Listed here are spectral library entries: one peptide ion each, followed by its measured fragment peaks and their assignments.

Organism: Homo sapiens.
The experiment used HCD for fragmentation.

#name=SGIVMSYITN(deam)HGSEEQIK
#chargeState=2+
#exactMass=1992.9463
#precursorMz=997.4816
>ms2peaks
112.835  5.0, 120.081  5.0, 129.279  4.8, 130.086  5.3 = y1-NH3, 145.061  5.0 = b2,
147.113  6.9 = y1, 191.118  7.5, 219.080  9.3 = internal-MS, 230.150  6.2 = a3, 258.145  75.8 = b3,
260.198  9.2 = y2, 270.181  6.4 = internal-GIV, 299.008  6.4, 329.218  9.4 = a4, 357.213  16.1 = b4,
364.132  7.1, 379.573  6.7, 382.139  7.9, 383.610  6.1, 393.378  6.7,
395.229  9.3, 424.348  6.5, 427.241  7.7, 444.367  8.8, 475.262  7.9,
490.231  29.6, 517.295  13.5 = y4, 575.279  9.8, 589.300  14.9, 741.704  7.7,
781.344  9.8, 790.395  41.3 = y7, 815.104  9.5, 865.580  8.2, 927.454  100.0 = y8,
1042.489  47.2 = y9, 1043.476  20.8, 1143.522  44.8 = y10, 1256.616  12.0 = y11, 1501.194  11.1
END
Confidence in the match: 99%

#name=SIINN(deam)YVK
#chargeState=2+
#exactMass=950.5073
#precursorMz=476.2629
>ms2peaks
128.107  5.2, 129.103  6.0 = y1-H2O, 130.087  4.3 = y1-NH3, 136.076  6.9 = imm(Y), 147.113  7.1 = y1,
149.045  2.4, 172.941  2.1, 173.129  100.0 = a2, 174.957  4.7, 175.120  1.8,
201.125  16.2 = b2, 206.929  4.4, 221.086  7.0, 224.938  1.8, 225.044  6.2,
230.078  1.6 = internal-NN(deam), 239.097  2.2, 246.182  6.7 = y2, 276.971  1.9, 279.098  4.0 = internal-N(deam)Y,
280.912  2.5, 295.105  5.9, 299.065  4.7, 306.928  5.3, 308.942  11.9,
340.915  5.7, 343.163  12.0 = internal-INN(deam), 369.124  4.8, 393.142  15.8 = internal-NN(deam)Y, 409.249  7.9 = y3,
458.253  2.2, 461.207  5.2, 478.233  6.4, 492.210  6.0 = internal-NN(deam)YV, 506.228  5.5 = internal-INN(deam)Y,
524.274  5.1 = y4, 605.301  1.6, 621.290  1.6 = y5-NH3, 638.317  21.4 = y5, 751.402  35.4 = y6
END
Confidence in the match: 95%